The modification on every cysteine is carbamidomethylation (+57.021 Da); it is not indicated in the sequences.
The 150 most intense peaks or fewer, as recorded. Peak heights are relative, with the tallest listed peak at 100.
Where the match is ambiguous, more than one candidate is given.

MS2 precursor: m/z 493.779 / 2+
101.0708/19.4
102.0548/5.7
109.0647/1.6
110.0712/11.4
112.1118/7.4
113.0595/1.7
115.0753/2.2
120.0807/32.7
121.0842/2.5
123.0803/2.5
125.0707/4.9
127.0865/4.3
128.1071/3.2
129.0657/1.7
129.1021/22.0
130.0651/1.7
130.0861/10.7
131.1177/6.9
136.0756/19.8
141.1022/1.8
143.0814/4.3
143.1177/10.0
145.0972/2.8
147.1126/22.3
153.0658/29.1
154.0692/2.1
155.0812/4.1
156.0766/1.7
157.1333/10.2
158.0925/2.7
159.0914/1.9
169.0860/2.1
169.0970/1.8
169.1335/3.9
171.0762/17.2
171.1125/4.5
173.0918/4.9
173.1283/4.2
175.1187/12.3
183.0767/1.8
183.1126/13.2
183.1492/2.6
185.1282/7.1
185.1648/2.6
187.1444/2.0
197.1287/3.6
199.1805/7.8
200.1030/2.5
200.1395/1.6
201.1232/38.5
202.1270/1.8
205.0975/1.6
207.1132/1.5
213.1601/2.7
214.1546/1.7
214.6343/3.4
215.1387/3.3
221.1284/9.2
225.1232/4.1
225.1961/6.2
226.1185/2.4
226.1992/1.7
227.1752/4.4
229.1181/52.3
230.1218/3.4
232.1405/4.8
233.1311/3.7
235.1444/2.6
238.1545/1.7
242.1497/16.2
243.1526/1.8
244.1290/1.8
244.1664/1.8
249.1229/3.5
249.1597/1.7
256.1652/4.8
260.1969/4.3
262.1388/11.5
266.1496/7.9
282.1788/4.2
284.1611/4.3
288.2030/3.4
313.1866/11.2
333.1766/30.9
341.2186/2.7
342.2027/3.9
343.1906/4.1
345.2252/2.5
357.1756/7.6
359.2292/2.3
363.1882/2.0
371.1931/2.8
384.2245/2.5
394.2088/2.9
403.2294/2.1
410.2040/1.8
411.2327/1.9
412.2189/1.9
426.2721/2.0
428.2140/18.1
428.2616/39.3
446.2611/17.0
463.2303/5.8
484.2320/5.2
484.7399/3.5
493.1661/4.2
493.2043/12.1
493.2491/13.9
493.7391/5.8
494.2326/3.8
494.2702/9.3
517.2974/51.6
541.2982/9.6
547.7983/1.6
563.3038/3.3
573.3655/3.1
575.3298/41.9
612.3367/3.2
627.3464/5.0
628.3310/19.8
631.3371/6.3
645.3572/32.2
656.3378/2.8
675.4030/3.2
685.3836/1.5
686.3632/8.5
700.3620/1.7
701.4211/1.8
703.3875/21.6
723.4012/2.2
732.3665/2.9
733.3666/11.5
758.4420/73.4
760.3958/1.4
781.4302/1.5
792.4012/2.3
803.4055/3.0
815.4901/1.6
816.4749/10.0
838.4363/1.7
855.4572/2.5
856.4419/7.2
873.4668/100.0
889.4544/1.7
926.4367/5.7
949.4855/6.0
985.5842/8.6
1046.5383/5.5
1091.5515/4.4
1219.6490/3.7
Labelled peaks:
m/z 101.07: imm. Q
m/z 129.10: y1-H2O+
m/z 130.09: y1-NH3+
m/z 147.11: y1+
m/z 157.13: AI-CO internal
m/z 185.13: AI internal
m/z 200.10: QA internal
m/z 201.12: a2+
m/z 202.13: a2+ isotope
m/z 214.15: LQ-CO internal
m/z 229.12: b2+
m/z 230.12: b2+ isotope
m/z 242.15: LQ internal
m/z 243.15: LQ internal isotope
m/z 244.13: y2-H2O+
m/z 256.17: AIA internal
m/z 262.14: y2+
m/z 313.19: LQA internal
m/z 333.18: y3+
m/z 342.20: b3+
m/z 357.18: DLQ internal
m/z 371.19: AIAD internal
m/z 384.22: QAIA internal
m/z 426.27: LQAI internal
m/z 428.21: DLQA internal
m/z 446.26: y4+
m/z 517.30: y5+
m/z 541.30: b5+
m/z 627.35: y6-H2O+
m/z 628.33: y6-NH3+
m/z 645.36: y6+
m/z 758.44: y7+
m/z 855.46: y8-H2O+
m/z 856.44: y8-NH3+
m/z 873.47: y8+
Possible sequences:
* IDLQAIADK: confident, 99%
Modified residues: none
Share of listed intensity explained: 49%
Bonds covered: 8 of 8
Precursor neutral mass: 985.543 Da
Residues the ladder does not order: none

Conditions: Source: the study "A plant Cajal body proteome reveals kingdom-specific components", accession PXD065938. This one is from Nicotiana benthamiana. The sample: material: leaf nuclear fractions and isolated Cajal bodies; extract: fluorescence-activated sorted nuclei and particles, crosslink reversed; method: label-free, Orbitrap Exploris 480, top20 HCD; pooled peak list. The protease here was trypsin. These are deconvoluted peaks, so an ion of higher charge, the precursor included, can appear at its 1+ m/z.